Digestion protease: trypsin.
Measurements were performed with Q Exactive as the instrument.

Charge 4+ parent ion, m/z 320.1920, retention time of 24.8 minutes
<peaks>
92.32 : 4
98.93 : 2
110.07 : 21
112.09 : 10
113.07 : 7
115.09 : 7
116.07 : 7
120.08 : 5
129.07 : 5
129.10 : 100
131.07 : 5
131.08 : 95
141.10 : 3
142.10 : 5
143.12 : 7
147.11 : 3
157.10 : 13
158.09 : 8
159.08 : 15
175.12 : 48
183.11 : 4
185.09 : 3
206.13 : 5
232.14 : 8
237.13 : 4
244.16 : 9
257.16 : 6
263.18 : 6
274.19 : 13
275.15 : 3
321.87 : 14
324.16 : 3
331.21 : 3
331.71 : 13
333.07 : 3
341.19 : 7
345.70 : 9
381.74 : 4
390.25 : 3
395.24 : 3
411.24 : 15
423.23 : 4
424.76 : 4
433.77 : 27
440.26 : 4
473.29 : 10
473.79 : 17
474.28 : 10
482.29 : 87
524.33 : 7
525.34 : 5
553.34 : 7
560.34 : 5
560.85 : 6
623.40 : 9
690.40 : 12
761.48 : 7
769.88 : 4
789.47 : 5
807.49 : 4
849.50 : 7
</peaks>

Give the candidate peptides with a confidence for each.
{"SAGVPSRVIHVR": "very strong, 99%"}

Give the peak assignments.
mz,ion
175.12,y1 +R
274.19,y2 +V
411.24,y3 +H
206.13,y3++
524.33,y4 +I
623.40,y5 +V
390.25,y6++ +R
433.77,y7++ +S
482.29,y8++ +P
321.87,y8+++
560.34,y10++ +GV
159.08,b2 +SA
158.09,y1-NH3
257.16,y2-NH3
381.74,y6-NH3++
473.29,y8-H2O++
849.50,b9-H2O
131.08,a2
129.07,internal AG
129.10,internal GV-CO
157.10,internal GV
185.09,internal PS
237.13,internal HV
341.19,internal PSR
440.26,internal VPSR
553.34,internal PSRVI
690.40,internal PSRVIH
110.07,imm(H)
112.09,imm(R-NH3)